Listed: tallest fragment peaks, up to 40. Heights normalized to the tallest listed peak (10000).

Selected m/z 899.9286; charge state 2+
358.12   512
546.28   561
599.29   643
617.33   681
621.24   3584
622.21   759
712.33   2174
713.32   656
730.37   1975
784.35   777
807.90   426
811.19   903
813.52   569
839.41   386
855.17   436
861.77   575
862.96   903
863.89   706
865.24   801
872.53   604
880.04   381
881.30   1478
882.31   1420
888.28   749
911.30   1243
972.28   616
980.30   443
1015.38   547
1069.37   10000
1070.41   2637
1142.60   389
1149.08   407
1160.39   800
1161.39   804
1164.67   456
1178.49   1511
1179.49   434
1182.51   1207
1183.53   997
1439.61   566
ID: LATDSELPSTYPEGYR (90%)
Chemical formula: C79H119N19O29
Calculated mass: 1797.8421 Da
Precursor mass error: +0.3 ppm
Intensity explained: 68%
Backbone bonds with an ion: 6 of 15
Protein's organism: Ceratopteris richardii
Measured neutral mass: 1797.843 Da
Fragment assignments: 599.29 = b(6)-H2O | 617.33 = b(6) | 621.24 = y(5) | 622.21 = y(5) 13C | 712.33 = b(7)-H2O | 713.32 = b(7)-H2O 13C | 730.37 = b(7) | 784.35 = y(6) | 807.90 = y(14)²⁺ | 972.28 = y(8) | 1015.38 = b(10) | 1069.37 = y(9) | 1070.41 = y(9) 13C | 1160.39 = b(11)-H2O | 1164.67 = y(10)-H2O | 1178.49 = b(11) | 1179.49 = b(11) 13C | 1182.51 = y(10) | 1183.53 = y(10) 13C

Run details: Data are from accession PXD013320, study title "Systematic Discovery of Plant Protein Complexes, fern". The sample was sourced from Ceratopteris richardii. Sample conditions: run type: fraction series; material: frond extract; extract: native extract, size exclusion chromatography. Enzymatic digestion was performed using trypsin. The spectra were recorded on Orbitrap Fusion. Expect fragment mass errors of up to 0.5 m/z.